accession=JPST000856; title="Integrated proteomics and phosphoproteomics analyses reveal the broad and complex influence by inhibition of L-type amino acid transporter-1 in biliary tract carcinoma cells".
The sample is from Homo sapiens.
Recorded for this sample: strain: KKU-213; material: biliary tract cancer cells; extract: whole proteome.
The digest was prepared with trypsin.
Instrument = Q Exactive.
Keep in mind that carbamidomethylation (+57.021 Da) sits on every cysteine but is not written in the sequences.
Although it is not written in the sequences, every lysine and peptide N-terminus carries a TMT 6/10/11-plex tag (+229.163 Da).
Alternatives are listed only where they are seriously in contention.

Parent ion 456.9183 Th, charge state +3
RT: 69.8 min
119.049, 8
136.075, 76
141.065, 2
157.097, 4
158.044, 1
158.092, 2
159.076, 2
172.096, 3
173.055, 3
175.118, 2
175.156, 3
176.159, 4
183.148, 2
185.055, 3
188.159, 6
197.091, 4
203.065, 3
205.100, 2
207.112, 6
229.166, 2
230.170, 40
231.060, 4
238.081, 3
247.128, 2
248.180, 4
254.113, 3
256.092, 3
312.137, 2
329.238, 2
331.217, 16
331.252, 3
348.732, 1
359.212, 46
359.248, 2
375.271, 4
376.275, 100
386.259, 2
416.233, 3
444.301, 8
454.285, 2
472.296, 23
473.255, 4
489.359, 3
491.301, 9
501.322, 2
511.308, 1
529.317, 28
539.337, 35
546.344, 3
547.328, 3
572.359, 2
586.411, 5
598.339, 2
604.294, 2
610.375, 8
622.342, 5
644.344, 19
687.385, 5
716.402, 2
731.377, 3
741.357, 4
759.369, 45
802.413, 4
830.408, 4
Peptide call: ELGN[+0.9840]DAYK [high, 99%]
PTMs: deamidation on N4; Elemental formula: C55[13C]8H99N11[15N]2O20; Precursor error: -0.6 ppm; Backbone bonds with an ion: 7 of 7; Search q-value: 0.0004; Protein: Stress-induced-phosphoprotein 1 (STIP1, P31948); Precursor neutral mass: 1367.733 Da; Order not fixed by the main ion series: none
Fragment assignments:
* 136.075 = Y immonium
* 173.055 = int(GN[+0.9840])
* 203.065 = int(N[+0.9840]D-CO)
* 230.170 = tag ion
* 231.060 = int(N[+0.9840]D)
* 331.217 = a1
* 359.212 = b1
* 359.248 = y1-NH3
* 376.275 = y1
* 444.301 = a2
* 454.285 = b2-H2O
* 472.296 = b2
* 501.322 = a3
* 511.308 = b3-H2O
* 529.317 = b3
* 539.337 = y2
* 610.375 = y3
* 644.344 = b4
* 731.377 = a5
* 741.357 = b5-H2O
* 759.369 = b5
* 802.413 = a6
* 830.408 = b6